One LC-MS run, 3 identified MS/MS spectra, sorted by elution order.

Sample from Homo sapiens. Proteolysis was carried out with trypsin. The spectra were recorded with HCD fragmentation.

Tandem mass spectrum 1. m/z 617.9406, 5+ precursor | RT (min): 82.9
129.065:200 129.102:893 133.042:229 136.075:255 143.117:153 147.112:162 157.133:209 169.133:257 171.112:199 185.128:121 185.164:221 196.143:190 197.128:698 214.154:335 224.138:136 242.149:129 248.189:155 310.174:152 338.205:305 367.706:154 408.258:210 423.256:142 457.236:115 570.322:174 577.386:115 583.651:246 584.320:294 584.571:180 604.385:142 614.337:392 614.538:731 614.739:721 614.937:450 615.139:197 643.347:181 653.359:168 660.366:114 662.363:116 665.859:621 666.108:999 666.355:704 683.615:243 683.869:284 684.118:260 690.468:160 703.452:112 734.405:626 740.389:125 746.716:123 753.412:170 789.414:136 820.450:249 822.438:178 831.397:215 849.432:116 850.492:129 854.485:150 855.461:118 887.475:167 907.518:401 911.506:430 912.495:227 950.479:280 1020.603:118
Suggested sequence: QILAPVVKEIMDDKSLNIKTDPVDIYK
Estimated confidence: 90%
Neutral mass: 3084.667 Da
Labelled peaks: 147.112 -> y1, 310.174 -> y2, 423.256 -> y3, 734.405 -> y6, 367.706 -> y6^2, 849.432 -> y7, 950.479 -> y8, 653.359 -> y11^2, 753.412 -> y13^2, 583.651 -> y15^3, 887.475 -> y23^3, 242.149 -> b2, 129.102 -> y1-18, 224.138 -> b2-18, 338.205 -> b3-17, 408.258 -> b4-18, 604.385 -> b6-18, 703.452 -> b7-18, 660.366 -> b12-18^2, 214.154 -> a2, 614.337 -> parent-18^5, 614.538 -> parent-17^5, 136.075 -> imm Y, 614.739 -> parent-17^5+i, 614.937 -> parent-17^5+2i, 615.139 -> parent-17^5+3i

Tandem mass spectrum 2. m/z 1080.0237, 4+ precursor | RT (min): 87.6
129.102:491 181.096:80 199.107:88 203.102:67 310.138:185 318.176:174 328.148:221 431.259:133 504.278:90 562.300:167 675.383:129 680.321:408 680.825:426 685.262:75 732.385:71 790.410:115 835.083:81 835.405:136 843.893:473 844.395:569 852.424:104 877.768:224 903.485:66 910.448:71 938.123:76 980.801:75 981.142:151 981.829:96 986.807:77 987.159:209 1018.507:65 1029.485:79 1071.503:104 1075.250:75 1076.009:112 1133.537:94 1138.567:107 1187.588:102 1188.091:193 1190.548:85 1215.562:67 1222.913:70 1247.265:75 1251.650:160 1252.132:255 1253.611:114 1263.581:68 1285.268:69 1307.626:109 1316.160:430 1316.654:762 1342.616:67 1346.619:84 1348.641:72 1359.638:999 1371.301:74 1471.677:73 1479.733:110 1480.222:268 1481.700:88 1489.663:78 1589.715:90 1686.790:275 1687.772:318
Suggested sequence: KIFDIDEAEEGVKDLKIESDVQEPTEPEDDLDIMLGNK
Estimated confidence: 90%
Neutral mass: 4316.066 Da
Labelled peaks: 318.176 -> y3, 431.259 -> y4, 562.300 -> y5, 675.383 -> y6, 790.410 -> y7, 903.485 -> y8, 1018.507 -> y9, 1133.537 -> y10, 1359.638 -> y12, 680.321 -> y12^2, 1589.715 -> y14, 1686.790 -> y15, 843.893 -> y15^2, 504.278 -> b4, 732.385 -> b6, 1190.548 -> b10, 1346.619 -> b12, 1187.588 -> b21^2, 1251.650 -> b22^2, 1316.160 -> b23^2, 877.768 -> b23^3, 1479.733 -> b26^2, 986.807 -> b26^3, 129.102 -> y1-18, 1342.616 -> y12-17, 1471.677 -> y13-17, 844.395 -> b7-17, 1307.626 -> b23-17^2, 181.096 -> internal PT-18, 199.107 -> internal PT, 310.138 -> internal EPT-18, 328.148 -> internal EPT, 685.262 -> internal PEDDLD, 680.825 -> y12^2+i, 1188.091 -> b21^2+i, 1316.654 -> b23^2+i, 1480.222 -> b26^2+i

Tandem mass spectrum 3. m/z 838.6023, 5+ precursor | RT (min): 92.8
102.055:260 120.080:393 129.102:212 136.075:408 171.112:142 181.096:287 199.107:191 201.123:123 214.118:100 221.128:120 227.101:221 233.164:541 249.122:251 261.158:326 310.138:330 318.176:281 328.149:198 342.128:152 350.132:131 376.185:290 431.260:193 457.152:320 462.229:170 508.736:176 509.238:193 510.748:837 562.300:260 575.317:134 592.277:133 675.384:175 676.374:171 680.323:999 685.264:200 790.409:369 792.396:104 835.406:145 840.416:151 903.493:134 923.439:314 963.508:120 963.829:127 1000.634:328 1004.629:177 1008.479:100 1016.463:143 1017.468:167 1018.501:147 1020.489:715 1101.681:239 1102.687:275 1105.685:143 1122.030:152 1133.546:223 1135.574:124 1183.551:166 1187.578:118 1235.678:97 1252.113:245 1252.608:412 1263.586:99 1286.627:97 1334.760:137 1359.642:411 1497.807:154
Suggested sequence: IFDIDEAEEGVKDLKIESDVQEPTEPEDDLDIMLGNK
Estimated confidence: 90%
Neutral mass: 4187.975 Da
Labelled peaks: 318.176 -> y3, 431.260 -> y4, 562.300 -> y5, 675.384 -> y6, 790.409 -> y7, 903.493 -> y8, 1133.546 -> y10, 1359.642 -> y12, 680.323 -> y12^2, 261.158 -> b2, 376.185 -> b3, 1187.578 -> b21^2, 1252.113 -> b22^2, 129.102 -> y1-18, 233.164 -> a2, 310.138 -> internal EPT-18, 328.149 -> internal EPT, 342.128 -> internal PED, 457.152 -> internal PEDD, 685.264 -> internal PEDDLD, 102.055 -> imm E, 120.080 -> imm F, 1252.608 -> b22^2+i